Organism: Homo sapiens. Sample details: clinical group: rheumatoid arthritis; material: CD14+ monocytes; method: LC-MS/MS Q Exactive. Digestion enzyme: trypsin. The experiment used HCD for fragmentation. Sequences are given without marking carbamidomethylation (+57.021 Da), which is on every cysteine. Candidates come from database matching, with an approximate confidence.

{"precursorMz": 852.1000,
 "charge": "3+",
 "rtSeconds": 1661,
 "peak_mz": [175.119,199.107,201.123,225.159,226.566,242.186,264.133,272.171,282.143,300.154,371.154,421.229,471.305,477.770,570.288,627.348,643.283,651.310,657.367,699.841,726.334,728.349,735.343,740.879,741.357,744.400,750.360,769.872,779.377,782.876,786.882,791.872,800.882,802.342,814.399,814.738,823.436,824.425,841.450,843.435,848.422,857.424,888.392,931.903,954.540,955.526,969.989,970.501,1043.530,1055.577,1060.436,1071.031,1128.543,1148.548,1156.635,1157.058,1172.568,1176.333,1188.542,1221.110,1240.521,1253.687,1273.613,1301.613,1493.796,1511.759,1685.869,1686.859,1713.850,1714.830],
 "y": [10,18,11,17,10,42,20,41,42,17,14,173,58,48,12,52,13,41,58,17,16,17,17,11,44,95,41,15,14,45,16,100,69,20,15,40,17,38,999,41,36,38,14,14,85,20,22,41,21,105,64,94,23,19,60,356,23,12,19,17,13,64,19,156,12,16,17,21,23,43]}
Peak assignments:
175.12,y1
199.11,b4-NH3++
225.16,b2-NH3
242.19,b2
272.17,y2
282.14,internal PTT-H2O
300.15,internal PTT
371.15,internal PSGE
421.23,y8++
471.31,y4
477.77,y9++
570.29,internal PSGEAK
627.35,y12++
651.31,b12++
657.37,y6
699.84,b13++
741.36,b14-H2O++
744.40,y7
750.36,b14++
791.87,b15-H2O++
800.88,b15++
823.44,y8-H2O
824.43,y8-NH3
841.45,y8
848.42,b16-H2O++
857.42,b16++
954.54,y9
969.99,y18++
1043.53,b10
1055.58,y10
1071.03,y20++
1128.54,y21++
1148.55,y22-NH3++
1156.64,y11
1157.06,y22++
1172.57,b11
1221.11,y23++
1253.69,y12
1273.61,a12
1301.61,b12
1511.76,y14
1713.85,b16
What it could be:
1. IKGDAMGRVDEEPTTLPSGEAKPR	confident
Modified residues: none
Elemental formula: C107H180N32O38S
Precursor error: -2.9 ppm
Share of listed intensity explained: 84%
Backbone bonds with an ion: 17 of 23
Protein: WASH complex subunit 2C (WASHC2C, Q9Y4E1)
Taxon: Homo sapiens
Observed mass: 2553.278 Da